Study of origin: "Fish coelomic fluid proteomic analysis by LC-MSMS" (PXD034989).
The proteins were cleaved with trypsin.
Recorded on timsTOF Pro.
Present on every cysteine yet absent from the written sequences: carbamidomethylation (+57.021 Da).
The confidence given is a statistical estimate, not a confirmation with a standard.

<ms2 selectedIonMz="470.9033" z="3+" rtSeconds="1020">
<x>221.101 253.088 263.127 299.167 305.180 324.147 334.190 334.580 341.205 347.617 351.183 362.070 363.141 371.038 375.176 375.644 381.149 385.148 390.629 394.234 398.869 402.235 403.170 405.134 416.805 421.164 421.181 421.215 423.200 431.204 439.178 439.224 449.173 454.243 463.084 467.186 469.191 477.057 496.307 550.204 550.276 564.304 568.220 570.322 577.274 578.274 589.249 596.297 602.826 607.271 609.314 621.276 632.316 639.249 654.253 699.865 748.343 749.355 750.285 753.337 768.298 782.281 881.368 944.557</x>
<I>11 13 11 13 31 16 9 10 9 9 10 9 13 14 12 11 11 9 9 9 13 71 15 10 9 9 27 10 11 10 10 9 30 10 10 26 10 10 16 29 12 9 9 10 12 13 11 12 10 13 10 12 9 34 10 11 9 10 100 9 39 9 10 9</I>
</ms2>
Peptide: EAEHWDIKPASK
Certainty: highly likely
Elemental formula: C63H95N17O20 | Calculated monoisotopic mass: 1409.6939 Da | Error: -4.1 ppm | Intensity explained: 33% | Precursor neutral mass: 1409.688 Da
Labelled peaks: {"y3+": 305.180, "b6-H2O++": 375.644, "y4+": 402.235, "b4-H2O+": 449.173, "b4+": 467.186, "y11-H2O++": 632.316, "b6-H2O+": 750.285, "b6+": 768.298, "b7+": 881.368}